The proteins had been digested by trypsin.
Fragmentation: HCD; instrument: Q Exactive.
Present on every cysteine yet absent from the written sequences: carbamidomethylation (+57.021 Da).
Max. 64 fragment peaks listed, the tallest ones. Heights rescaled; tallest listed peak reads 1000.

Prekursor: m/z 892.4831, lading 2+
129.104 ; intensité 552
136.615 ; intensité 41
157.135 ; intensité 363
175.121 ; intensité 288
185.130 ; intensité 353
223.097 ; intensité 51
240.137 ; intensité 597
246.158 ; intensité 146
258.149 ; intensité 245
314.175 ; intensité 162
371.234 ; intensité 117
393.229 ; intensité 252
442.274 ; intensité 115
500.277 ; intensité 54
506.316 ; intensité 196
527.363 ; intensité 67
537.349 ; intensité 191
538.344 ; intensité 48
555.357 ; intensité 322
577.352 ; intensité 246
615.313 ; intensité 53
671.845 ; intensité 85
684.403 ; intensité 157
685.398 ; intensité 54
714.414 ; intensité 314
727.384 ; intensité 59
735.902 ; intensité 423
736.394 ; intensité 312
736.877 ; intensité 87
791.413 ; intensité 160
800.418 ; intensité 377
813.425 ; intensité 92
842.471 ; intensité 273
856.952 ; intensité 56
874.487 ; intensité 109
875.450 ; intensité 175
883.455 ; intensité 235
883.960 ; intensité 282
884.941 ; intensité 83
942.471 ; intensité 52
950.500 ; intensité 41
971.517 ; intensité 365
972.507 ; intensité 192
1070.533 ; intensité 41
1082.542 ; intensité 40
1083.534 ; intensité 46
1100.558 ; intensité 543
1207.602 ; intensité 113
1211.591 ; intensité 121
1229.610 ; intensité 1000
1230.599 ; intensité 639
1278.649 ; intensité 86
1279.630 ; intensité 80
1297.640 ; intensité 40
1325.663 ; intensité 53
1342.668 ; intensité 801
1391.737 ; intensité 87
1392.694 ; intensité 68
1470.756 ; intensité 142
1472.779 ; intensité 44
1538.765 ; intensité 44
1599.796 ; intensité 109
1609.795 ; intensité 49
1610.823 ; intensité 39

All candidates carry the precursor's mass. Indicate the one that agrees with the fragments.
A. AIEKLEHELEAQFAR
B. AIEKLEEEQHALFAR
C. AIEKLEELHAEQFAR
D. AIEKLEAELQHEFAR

Answer: B

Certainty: 0.99
Identified fragments:
175.121 y1
246.158 y2
393.229 y3
506.316 y4
577.352 y5
714.414 y6
842.471 y7
971.517 y8
1100.558 y9
1229.610 y10
615.313 y10 2+
1342.668 y11
671.845 y11 2+
1470.756 y12
735.902 y12 2+
1599.796 y13
800.418 y13 2+
856.952 y14 2+
185.130 b2
314.175 b3
442.274 b4
555.357 b5
684.403 b6
813.425 b7
942.471 b8
1070.533 b9
1207.602 b10
1278.649 b11
1391.737 b12
1538.765 b13
1609.795 b14
1082.542 y9-H2O
1083.534 y9-NH3
1211.591 y10-H2O
1325.663 y11-NH3
727.384 y12-NH3 2+
791.413 y13-H2O 2+
537.349 b5-H2O
157.135 a2
527.363 a5
883.455 precursor-H2O 2+
883.960 precursor-NH3 2+
240.137 int EK-H2O
258.149 int EK
371.234 int IEK
500.277 int EKLE